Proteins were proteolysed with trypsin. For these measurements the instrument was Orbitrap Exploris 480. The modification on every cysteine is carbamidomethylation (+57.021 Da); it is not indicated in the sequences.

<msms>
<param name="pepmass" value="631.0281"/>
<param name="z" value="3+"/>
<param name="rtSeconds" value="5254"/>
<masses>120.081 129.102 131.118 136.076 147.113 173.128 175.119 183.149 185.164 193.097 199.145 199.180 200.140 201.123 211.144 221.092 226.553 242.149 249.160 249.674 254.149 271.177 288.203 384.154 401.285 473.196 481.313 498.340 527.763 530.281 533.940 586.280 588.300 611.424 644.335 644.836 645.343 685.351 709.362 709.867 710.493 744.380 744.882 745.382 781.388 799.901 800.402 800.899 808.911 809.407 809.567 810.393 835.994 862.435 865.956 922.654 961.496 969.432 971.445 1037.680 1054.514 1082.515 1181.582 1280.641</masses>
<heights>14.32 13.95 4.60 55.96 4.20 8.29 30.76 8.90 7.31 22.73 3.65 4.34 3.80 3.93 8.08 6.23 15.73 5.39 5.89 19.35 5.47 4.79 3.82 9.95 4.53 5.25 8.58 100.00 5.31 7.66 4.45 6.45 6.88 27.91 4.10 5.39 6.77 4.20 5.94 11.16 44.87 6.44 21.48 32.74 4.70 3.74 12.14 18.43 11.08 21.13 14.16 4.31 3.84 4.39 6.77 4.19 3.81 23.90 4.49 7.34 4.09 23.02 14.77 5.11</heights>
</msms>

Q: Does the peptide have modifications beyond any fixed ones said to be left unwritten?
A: None.

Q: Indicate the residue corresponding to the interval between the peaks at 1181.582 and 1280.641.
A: It works out to 99.059, which fits valine (V) (residue mass 99.068).

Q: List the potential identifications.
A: GYYINDKDIVVIPILR - 99%

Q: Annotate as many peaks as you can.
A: 175.119 (y1); 288.203 (y2); 401.285 (y3); 498.340 (y4); 249.674 (y4++); 611.424 (y5); 710.493 (y6); 809.567 (y7); 922.654 (y8); 1037.680 (y9); 835.994 (y14++); 221.092 (b2); 384.154 (b3); 969.432 (b8); 1082.515 (b9); 1181.582 (b10); 1280.641 (b11); 271.177 (y2-NH3); 481.313 (y4-NH3); 193.097 (a2); 1054.514 (a9); 183.149 (int(IP-CO)); 199.145 (int(VV)); 211.144 (int(IP)); 473.196 (int(NDKD)); 136.076 (immonium Y)

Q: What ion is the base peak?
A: The peak at m/z 498.340 belongs to y4, i.e. the last 4 residues (PILR), charge 1+.